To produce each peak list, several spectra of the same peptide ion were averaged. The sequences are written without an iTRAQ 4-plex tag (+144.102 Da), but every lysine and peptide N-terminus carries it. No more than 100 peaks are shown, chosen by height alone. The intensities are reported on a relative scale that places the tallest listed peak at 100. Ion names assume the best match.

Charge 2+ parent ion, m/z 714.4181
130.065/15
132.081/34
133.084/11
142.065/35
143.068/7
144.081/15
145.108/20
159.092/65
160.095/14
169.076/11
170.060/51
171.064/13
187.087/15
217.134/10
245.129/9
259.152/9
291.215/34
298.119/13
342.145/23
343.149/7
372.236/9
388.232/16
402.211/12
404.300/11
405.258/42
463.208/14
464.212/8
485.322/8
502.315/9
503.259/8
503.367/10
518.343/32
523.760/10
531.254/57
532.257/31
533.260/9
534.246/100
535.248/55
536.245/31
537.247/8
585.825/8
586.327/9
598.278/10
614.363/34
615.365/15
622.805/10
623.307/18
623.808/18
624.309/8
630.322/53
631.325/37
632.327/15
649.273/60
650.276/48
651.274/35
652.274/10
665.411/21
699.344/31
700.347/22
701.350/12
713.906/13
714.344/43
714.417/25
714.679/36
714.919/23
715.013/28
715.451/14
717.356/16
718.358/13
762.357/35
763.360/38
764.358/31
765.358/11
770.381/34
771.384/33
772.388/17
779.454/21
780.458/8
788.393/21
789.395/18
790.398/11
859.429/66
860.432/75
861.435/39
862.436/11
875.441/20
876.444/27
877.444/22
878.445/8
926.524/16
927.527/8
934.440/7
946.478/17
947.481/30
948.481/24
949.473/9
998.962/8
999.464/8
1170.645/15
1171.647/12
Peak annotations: 405.26 -> y2, 291.22 -> y1, 518.34 -> y3, 714.42 -> precursor(2+), 714.92 -> precursor(2+)+i, 665.41 -> y4, 779.45 -> y5, 145.11 -> cleaved tag, 388.23 -> y2-NH3, 926.52 -> y6, 1170.65 -> y8, 1171.65 -> y8+i, 586.33 -> y8(2+)+i, 502.32 -> b3, 585.83 -> y8(2+), 780.46 -> y5+i, 927.53 -> y6+i
Sequences that fit:
- LPFFNFINK: 90%
Mods: only the fixed ones | Elemental formula: C66[13C]6H106N14[15N]2O14 | Explained intensity: 14% | Order not shown by the fragments: P2-F3

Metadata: Derived from Plasmodium falciparum. Dissociation method: HCD.